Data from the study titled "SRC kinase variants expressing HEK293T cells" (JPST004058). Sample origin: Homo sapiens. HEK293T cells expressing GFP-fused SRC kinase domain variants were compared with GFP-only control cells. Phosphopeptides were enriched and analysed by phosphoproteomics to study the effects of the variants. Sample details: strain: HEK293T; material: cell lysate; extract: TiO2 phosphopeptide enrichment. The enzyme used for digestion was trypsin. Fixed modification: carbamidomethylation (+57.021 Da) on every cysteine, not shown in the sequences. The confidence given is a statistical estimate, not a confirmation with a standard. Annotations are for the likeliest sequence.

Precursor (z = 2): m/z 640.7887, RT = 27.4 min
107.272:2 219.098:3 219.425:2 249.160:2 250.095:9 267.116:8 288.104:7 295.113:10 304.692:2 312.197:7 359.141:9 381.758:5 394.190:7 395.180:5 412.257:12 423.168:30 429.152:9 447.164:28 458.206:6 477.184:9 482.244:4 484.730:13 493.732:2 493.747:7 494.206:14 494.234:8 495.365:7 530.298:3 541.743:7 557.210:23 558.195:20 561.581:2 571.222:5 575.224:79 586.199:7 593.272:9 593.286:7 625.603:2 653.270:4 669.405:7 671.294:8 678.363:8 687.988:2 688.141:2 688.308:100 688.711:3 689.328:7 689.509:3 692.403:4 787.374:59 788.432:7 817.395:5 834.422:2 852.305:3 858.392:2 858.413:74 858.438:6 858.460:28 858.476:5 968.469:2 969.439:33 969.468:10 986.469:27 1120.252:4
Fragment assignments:
447.164	y3 +Y(ph)GK
575.224	y4 +Q
688.308	y5 +I
787.374	y6 +V
394.190	y6²⁺
858.413	y7 +A
986.469	y8 +Q
493.732	y8²⁺
295.113	b2 +YM
423.168	b3 +Q
494.206	b4 +A
593.272	b5 +V
834.422	b7 +IQ
429.152	y3-H2O
557.210	y4-H2O
558.195	y4-NH3
969.439	y8-NH3
477.184	b4-NH3
689.328	b6-NH3
817.395	b7-NH3
267.116	a2
395.180	a3
412.257	internal-QAVI
Hits:
  YMQAVIQY(ph)GK - 99%
Formula: C55H86N13O18PS | Precursor error: -3.4 ppm | Protein match: Peptidyl-prolyl cis-trans isomerase FKBP5 (FKBP5, Q13451) | Neutral mass: 1279.563 Da | Residues the ladder does not order: Y1-M2, Y8-K10